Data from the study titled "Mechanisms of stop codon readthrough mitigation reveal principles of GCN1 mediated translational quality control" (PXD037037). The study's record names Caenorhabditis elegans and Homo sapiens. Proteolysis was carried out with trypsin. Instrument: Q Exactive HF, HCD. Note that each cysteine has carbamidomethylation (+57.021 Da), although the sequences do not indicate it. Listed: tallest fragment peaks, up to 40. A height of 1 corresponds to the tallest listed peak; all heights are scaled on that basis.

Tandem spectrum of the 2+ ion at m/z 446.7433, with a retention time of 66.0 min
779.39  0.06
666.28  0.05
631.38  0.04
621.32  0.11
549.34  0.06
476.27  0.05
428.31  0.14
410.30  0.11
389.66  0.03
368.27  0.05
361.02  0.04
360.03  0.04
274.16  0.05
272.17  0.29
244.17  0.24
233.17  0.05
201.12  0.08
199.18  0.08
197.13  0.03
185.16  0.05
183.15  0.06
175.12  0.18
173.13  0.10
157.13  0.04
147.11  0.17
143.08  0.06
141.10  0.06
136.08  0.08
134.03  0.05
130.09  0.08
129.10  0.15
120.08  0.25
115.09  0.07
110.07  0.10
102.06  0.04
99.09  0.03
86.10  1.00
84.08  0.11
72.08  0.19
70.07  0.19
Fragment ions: {"147.11": "y1 +K", "244.17": "y2 +P", "779.39": "y7", "201.12": "b2 +LS", "129.10": "y1-H2O", "130.09": "y1-NH3", "173.13": "a2", "70.07": "P immonium", "72.08": "V immonium", "84.08": "K-NH3 immonium", "86.10": "L/I immonium", "120.08": "F immonium"}
Top candidate: LSSDVFPK (95%)
Molecular formula: C41H65N9O13
Theoretical neutral mass: 891.4702 Da
Precursor mass error: +2.1 ppm
Intensity explained: 56%
Backbone bonds with an ion: 4 of 7
Protein match: DreBriN 1/DreBriN-like (Where Drebrin is from Developmentally REgulated BRaIN protein) family homolog (dbn-1, Q9XUT0)
Stretches of unproven order: S3-F6